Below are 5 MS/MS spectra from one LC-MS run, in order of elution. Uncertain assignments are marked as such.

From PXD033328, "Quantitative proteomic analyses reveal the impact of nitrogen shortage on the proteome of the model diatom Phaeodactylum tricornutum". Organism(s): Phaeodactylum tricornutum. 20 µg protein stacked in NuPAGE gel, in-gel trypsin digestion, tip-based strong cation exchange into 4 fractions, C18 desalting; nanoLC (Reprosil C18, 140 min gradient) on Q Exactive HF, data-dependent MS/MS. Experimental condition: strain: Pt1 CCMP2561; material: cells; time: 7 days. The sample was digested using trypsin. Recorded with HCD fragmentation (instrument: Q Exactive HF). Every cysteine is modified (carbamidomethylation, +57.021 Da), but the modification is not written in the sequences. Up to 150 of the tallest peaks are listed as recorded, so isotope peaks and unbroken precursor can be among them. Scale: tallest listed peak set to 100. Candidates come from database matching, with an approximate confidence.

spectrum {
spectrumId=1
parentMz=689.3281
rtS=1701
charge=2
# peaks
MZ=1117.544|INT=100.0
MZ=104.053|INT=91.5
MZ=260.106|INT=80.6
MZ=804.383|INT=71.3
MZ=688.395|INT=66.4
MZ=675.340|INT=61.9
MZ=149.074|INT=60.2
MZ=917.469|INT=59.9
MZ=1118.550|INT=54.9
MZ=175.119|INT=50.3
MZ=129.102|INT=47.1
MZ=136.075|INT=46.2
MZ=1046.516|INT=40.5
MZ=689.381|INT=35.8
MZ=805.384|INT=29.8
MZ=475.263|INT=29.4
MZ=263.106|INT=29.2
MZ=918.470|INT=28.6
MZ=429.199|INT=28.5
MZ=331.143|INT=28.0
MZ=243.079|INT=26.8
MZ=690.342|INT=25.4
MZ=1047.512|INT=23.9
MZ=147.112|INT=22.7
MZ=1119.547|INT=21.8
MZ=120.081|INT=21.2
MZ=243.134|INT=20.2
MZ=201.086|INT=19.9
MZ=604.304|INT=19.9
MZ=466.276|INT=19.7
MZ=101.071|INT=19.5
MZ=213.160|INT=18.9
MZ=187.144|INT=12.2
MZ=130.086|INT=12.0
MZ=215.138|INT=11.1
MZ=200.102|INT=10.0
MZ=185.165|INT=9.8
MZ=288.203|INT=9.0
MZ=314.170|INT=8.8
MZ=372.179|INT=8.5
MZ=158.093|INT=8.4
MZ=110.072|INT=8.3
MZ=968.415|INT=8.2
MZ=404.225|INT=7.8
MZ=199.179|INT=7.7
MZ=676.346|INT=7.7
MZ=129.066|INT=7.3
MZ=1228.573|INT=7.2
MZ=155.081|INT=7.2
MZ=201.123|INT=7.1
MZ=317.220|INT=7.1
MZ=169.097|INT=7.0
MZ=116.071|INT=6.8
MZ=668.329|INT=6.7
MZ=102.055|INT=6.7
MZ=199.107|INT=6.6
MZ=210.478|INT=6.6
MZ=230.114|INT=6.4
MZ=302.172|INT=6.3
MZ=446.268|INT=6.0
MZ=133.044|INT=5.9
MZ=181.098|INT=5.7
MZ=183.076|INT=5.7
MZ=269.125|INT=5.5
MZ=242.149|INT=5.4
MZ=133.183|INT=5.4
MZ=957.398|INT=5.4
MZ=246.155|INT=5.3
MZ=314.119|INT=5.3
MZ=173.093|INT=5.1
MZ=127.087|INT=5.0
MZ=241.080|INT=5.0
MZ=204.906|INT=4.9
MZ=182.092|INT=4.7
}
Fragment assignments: 175.119 y_1, 404.225 y_4, 475.263 y_5, 604.304 y_6, 675.340 y_7, 804.383 y_8, 917.469 y_9, 1046.516 y_10, 1117.544 y_11, 260.106 b_2, 331.143 b_3, 158.093 y_1-17, 1228.573 y_12-17, 243.079 b_2-17, 314.119 b_3-17, 173.093 internal-AE-28, 183.076 internal-AE-18, 200.102 internal-QA, 201.086 internal-AE, 215.138 internal-EI-28, 230.114 internal-AAS, 243.134 internal-EI, 314.170 internal-AEI, 372.179 internal-EIE, 101.071 imm(Q), 102.055 imm(E), 104.053 imm(M), 676.346 y_7 isotope, 805.384 y_8 isotope, 918.470 y_9 isotope, 1047.512 y_10 isotope, 1118.550 y_11 isotope, 1119.547 y_11 2nd isotope
Candidates, best first:
- MQAEIEAEAAASR at M+1 (firm)

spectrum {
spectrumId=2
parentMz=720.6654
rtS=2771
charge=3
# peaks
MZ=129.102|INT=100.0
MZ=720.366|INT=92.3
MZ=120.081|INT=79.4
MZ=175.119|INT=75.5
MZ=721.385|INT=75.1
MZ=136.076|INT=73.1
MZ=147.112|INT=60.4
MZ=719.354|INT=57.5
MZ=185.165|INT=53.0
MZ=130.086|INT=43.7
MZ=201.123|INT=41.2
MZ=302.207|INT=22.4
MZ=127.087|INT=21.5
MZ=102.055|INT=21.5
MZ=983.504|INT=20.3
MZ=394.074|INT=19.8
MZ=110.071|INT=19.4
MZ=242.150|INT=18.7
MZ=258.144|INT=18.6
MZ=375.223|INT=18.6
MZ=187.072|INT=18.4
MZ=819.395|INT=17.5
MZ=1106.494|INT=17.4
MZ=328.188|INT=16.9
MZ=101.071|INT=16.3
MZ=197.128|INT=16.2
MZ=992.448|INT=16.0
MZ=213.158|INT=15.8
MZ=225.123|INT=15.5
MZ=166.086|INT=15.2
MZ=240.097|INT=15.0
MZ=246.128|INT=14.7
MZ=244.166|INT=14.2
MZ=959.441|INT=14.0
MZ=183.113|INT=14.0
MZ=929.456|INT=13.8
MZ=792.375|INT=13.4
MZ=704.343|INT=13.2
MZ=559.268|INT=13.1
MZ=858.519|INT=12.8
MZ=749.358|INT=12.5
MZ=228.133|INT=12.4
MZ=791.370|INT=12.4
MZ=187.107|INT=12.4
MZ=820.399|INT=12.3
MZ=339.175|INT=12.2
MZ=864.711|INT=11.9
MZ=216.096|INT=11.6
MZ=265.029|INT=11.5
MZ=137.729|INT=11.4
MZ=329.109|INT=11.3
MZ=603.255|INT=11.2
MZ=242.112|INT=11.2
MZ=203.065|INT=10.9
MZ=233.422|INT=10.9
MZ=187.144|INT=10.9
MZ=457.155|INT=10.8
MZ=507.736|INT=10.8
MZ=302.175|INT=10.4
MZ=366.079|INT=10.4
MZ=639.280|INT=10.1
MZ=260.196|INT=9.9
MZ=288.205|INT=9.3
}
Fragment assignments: 147.112 y_1, 375.223 y_3, 704.343 y_6, 791.370 y_7, 992.448 y_9, 1106.494 y_10, 242.150 b_2, 749.358 b_6, 129.102 y_1-18, 130.086 y_1-17, 258.144 y_2-18, 225.123 b_2-17, 328.188 internal-VVE, 101.071 imm(Q), 102.055 imm(E), 120.081 imm(F), 792.375 y_7 isotope
Candidates, best first:
- IQCTFVM[Oxidation]GVNNSSDDVVEK at M+2 (good)

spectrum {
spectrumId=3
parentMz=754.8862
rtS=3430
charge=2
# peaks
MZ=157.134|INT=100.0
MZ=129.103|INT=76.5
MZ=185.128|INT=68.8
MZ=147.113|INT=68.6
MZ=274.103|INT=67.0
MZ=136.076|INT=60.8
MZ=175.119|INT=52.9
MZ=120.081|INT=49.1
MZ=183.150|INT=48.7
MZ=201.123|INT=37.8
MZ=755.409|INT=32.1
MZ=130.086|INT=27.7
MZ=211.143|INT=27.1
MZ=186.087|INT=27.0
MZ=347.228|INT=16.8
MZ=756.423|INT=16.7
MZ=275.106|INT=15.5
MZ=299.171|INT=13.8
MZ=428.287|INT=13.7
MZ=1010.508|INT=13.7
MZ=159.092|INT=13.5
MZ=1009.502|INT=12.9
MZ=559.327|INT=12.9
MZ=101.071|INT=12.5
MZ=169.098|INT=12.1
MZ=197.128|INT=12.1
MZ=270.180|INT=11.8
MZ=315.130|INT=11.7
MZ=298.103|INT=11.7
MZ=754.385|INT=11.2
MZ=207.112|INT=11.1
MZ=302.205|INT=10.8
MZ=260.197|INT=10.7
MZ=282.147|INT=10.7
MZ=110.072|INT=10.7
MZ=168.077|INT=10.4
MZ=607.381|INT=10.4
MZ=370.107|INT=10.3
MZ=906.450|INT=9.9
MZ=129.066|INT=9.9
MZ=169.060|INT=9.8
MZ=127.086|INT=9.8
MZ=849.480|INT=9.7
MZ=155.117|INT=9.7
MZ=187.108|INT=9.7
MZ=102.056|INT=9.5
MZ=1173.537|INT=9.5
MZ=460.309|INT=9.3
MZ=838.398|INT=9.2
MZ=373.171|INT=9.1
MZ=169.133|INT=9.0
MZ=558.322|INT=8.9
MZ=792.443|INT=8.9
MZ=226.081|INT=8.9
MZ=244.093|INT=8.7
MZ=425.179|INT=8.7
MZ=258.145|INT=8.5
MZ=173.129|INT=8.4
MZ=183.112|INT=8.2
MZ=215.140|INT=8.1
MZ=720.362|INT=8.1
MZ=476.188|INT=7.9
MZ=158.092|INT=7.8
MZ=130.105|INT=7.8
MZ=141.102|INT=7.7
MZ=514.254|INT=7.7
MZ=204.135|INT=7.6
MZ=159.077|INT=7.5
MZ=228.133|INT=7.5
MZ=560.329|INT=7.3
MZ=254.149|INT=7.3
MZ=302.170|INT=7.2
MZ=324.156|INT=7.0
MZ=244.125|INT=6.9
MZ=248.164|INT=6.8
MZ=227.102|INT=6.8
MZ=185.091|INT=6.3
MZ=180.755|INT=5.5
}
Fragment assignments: 147.113 y_1, 260.197 y_2, 347.228 y_3, 460.309 y_4, 607.381 y_5, 849.480 y_8, 1009.502 y_9, 185.128 b_2, 129.103 y_1-18, 130.086 y_1-17, 157.134 a_2, 754.385 precursor^2, 299.171 internal-IAN, 315.130 internal-ANE, 102.056 imm(E), 120.081 imm(F), 130.105 y_1-18 isotope, 1010.508 y_9 isotope
Candidates, best first:
- AIANECGANFISIK at M+1 (firm)

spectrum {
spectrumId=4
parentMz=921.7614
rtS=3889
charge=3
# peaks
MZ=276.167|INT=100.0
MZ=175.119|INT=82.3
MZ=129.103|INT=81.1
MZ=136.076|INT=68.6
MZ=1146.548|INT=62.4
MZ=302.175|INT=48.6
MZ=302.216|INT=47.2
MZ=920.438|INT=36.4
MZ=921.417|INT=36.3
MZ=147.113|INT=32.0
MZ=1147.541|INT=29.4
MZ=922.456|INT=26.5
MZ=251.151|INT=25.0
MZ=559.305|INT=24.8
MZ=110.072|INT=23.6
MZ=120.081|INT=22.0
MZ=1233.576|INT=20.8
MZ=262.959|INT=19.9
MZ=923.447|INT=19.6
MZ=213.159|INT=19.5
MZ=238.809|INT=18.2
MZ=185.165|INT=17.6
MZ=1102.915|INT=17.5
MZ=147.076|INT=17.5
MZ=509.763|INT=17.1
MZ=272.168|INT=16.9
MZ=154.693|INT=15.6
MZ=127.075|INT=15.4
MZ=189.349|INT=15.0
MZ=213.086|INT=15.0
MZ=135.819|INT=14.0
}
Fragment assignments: 175.119 y_1, 276.167 y_2, 1146.548 y_11, 1233.576 y_12, 251.151 b_2, 110.072 imm(H), 120.081 imm(F), 1147.541 y_11 isotope
Candidates, best first:
- HLLCQELGM[Oxidation]DPAFSPSSANADLDTR at M+2 (tentative)

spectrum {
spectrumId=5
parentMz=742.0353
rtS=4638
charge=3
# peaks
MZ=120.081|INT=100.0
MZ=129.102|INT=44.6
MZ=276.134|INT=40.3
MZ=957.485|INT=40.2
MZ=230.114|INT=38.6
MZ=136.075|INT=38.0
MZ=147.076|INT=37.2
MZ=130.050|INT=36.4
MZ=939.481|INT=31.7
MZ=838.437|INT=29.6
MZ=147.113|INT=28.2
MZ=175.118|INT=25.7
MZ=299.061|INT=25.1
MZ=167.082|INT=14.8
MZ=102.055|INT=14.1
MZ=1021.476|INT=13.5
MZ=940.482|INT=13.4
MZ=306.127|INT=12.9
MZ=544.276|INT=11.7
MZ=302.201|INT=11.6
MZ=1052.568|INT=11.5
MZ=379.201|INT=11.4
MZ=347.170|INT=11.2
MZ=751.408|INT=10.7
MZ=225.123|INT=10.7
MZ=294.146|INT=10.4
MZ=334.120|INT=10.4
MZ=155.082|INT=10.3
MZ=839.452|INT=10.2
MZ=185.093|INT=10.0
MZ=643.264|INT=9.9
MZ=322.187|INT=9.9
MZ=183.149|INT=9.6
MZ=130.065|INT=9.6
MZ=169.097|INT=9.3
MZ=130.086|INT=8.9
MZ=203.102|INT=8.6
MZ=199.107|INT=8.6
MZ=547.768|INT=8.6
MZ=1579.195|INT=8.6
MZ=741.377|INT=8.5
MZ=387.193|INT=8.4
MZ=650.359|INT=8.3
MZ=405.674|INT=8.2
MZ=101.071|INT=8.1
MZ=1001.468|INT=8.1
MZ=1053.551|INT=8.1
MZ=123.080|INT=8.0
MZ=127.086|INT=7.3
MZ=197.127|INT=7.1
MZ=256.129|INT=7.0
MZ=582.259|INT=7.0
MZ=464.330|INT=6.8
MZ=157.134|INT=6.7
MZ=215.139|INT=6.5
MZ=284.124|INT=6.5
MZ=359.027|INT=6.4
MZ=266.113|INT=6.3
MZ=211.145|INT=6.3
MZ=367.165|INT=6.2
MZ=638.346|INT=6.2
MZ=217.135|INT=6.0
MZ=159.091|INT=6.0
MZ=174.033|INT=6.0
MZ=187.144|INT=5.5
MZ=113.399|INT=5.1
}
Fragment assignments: 175.118 y_1, 322.187 y_2, 650.359 y_6, 751.408 y_7, 838.437 y_8, 939.481 y_9, 1052.568 y_10, 203.102 a_2, 256.129 internal-PAS, 276.134 internal-AGF, 102.055 imm(E), 120.081 imm(F), 940.482 y_9 isotope
Candidates, best first:
- TEPASEGSNPSILTSTSLAGFR at M+2 (fair)
- TEPASEGSN[Deamidated]PSILTSTSLAGFR at M+1 (speculative)
A deamidated peptide is hard to tell from a heavier isotope of the unmodified one.